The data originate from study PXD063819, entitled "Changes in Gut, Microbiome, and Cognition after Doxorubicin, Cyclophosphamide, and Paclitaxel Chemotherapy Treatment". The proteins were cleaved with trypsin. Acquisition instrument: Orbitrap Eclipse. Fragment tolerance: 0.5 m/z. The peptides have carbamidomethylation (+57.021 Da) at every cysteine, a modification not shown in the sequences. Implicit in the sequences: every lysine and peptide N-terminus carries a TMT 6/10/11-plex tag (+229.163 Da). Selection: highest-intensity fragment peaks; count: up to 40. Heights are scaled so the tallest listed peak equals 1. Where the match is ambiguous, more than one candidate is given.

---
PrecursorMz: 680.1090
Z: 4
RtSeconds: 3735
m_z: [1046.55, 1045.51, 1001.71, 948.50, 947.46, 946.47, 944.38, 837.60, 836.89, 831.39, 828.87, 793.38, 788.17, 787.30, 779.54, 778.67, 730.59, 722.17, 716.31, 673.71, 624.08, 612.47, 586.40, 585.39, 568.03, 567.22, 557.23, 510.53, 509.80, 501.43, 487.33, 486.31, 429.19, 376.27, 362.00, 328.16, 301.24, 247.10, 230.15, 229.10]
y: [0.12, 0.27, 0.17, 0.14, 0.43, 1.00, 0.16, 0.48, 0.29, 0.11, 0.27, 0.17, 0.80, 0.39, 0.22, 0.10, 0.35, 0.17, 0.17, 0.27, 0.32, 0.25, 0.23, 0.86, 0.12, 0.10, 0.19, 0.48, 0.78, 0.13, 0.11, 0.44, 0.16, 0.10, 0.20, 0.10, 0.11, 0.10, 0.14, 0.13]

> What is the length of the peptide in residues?
Its length is 22 residues.

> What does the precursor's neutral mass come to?
Using (m/z − 1.00728) × 4, the mass is 2716.407 Da.

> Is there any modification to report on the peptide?
Modifications to report: none.

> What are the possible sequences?
AQGVMDDVVNNVIDHIRPGPWR
ID confidence: 0.99

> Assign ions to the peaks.
301.24 -> b1 | 429.19 -> b2 | 486.31 -> b3 | 487.33 -> b3 isotope | 509.80 -> y8++ | 585.39 -> b4 | 586.40 -> b4 isotope | 612.47 -> y5 | 673.71 -> y11++ | 716.31 -> b5 | 730.59 -> y12++ | 778.67 -> y13-H2O++ | 787.30 -> y13++ | 793.38 -> b13++ | 831.39 -> b6 | 836.89 -> y14++ | 944.38 -> y16++ | 946.47 -> b7 | 947.46 -> b7 isotope | 1001.71 -> y17++ | 1045.51 -> b8 | 1046.55 -> b8 isotope

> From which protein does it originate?
StAR-related lipid transfer protein 4 (Stard4, Q99JV5), residues 71 to 92.